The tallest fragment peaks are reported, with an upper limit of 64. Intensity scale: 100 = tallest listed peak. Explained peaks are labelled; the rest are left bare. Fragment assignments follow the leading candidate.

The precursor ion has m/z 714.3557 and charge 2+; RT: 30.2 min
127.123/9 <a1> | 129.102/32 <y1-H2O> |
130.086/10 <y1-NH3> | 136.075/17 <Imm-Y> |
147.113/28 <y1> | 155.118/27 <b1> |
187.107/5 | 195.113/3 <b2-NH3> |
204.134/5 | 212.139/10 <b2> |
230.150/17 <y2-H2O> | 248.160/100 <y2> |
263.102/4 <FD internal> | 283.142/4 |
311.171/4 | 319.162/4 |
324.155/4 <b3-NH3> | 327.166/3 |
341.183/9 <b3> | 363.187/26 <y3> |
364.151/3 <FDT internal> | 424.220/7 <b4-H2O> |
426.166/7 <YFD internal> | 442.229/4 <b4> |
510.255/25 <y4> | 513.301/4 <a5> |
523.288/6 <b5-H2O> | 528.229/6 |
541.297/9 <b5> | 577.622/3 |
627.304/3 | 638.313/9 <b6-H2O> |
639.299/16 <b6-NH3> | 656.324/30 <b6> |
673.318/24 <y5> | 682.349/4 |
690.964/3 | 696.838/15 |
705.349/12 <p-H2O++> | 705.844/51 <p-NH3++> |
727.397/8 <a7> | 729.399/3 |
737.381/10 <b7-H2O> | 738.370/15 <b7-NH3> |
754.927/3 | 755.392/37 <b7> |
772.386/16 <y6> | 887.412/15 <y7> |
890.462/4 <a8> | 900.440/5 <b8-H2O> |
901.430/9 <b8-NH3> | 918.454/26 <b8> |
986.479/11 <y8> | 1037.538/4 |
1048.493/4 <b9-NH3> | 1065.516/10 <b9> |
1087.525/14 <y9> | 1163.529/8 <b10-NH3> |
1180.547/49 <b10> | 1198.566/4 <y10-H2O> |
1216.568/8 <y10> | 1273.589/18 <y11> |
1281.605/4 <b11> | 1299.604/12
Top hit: [Delta:H(2)C(2)]-KGETVDVYFDTK
Est. probability: 0.90
Alternatives: none
Error: -0.8 ppm; Explained intensity: 91%; Species: Flavobacterium johnsoniae; Precursor neutral mass: 1426.697 Da

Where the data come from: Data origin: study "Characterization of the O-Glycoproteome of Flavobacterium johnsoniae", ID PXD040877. Sampled organism(s): Flavobacterium johnsoniae UW101. The sample: strain: UW101; extract: SDS-PAGE gel bands, trypsin digest. Proteolysis was carried out with trypsin. The instrument in this experiment was Orbitrap Fusion Lumos.